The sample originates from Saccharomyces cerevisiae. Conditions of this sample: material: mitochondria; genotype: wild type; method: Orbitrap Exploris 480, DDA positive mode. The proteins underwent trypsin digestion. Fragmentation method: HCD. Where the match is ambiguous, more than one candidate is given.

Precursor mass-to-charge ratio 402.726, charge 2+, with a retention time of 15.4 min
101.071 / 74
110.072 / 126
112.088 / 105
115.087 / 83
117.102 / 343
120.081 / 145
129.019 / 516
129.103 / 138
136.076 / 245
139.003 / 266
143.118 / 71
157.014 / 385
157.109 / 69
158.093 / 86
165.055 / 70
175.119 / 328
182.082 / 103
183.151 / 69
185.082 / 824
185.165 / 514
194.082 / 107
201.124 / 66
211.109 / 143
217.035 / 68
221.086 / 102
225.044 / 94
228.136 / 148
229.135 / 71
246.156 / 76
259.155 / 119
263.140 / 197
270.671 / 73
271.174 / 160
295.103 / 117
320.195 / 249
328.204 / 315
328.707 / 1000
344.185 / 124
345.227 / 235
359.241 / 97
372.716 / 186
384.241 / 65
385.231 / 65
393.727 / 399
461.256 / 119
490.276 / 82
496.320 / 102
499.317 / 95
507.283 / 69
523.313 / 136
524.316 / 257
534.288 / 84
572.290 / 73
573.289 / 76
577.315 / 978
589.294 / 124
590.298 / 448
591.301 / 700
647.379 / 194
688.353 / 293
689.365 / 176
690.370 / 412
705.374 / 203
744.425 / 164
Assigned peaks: 175.119 y1 | 246.156 y2 | 359.241 y3 | 577.315 y5 | 705.374 y6 | 228.136 b2 | 157.109 y1-H2O | 158.093 y1-NH3 | 688.353 y6-NH3 | 344.185 y6-H2O 2+ | 211.109 b2-NH3 | 101.071 Imm-Q | 112.088 Imm-R-NH3
Top hit: VQSMLAR
Confidence: high, 99%
Other possibilities: none close
Chemical formula: C33H61N11O10S; Calculated monoisotopic mass: 803.4324 Da; Explained intensity: 20%; Bond coverage: 5 of 6; Protein match: Tyrosine--tRNA ligase, mitochondrial (MSY1, P48527); Residues: 213-219; Residues the ladder does not order: S3-M4